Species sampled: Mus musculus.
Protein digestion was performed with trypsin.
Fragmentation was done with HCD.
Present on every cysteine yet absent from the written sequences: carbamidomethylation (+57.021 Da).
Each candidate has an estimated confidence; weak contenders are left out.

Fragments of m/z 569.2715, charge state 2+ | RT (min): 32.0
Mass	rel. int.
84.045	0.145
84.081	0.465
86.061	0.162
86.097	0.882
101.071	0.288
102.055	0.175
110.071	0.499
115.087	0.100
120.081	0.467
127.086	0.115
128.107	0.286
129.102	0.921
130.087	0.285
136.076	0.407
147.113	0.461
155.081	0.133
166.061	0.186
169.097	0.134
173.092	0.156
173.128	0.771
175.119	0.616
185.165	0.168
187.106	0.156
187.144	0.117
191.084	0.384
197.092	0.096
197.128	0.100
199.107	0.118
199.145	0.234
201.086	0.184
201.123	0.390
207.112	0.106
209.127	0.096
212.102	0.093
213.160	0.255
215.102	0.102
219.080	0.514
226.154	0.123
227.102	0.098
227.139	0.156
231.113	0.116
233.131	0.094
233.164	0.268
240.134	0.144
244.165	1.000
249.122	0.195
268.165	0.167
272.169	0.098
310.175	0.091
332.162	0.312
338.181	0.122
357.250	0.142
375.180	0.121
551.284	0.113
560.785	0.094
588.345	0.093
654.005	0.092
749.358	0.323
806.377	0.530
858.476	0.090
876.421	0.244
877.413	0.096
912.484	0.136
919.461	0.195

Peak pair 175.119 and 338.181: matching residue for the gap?
The step is 163.062; tyrosine (Y) has residue mass 163.063 and matches it.

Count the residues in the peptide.
10 amino acid residues.

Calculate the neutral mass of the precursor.
Subtract 1.00728 from the m/z and multiply the result by 2: 1136.528 Da.

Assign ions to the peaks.
- y1, 175.119
- y2, 338.181
- y6, 749.358
- y6++, 375.180
- y7, 806.377
- y8, 919.461
- b2, 219.080
- b3, 332.162
- b2-CH4SO, 155.081
- b3-CH4SO, 268.165
- a2, 191.084
- int(GPG), 212.102
- imm. E-H2O, 84.045
- imm. L/I, 86.097
- imm. Q, 101.071
- imm. E, 102.055
- imm. Y, 136.076

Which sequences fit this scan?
{"M[Oxidation]ALGPGQEYR": "secure, 99%"}